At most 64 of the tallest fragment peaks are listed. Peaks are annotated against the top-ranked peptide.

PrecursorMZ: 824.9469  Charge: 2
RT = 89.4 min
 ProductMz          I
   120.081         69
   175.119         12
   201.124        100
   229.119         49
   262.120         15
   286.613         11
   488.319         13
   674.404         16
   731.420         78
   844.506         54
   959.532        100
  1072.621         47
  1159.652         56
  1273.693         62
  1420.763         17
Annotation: y1+ (175.119), y4+ (488.319), y5+ (674.404), y6+ (731.420), y7+ (844.506), y8+ (959.532), y9+ (1072.621), y10+ (1159.652), y11+ (1273.693), y12+ (1420.763), b2+ (229.119), a2+ (201.124), int(FN) (262.120), immonium F (120.081)
Best candidate: DIFNSLDLGWSLLR [99%]
Chemical formula: C76H117N19O22; Theoretical neutral mass: 1647.8621 Da; Bond coverage: 10 of 13; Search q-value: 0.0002; From protein: V-type proton ATPase subunit B (vatB, Q76NU1); Organism: Dictyostelium discoideum; Neutral mass: 1647.879 Da; Residues the ladder does not order: D1-I2, S11-L13

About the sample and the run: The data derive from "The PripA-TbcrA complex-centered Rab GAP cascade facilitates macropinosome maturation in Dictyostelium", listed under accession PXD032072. This sample is of Dictyostelium discoideum origin. The peptides result from digestion with trypsin. Note that the data were acquired on Q Exactive with HCD fragmentation.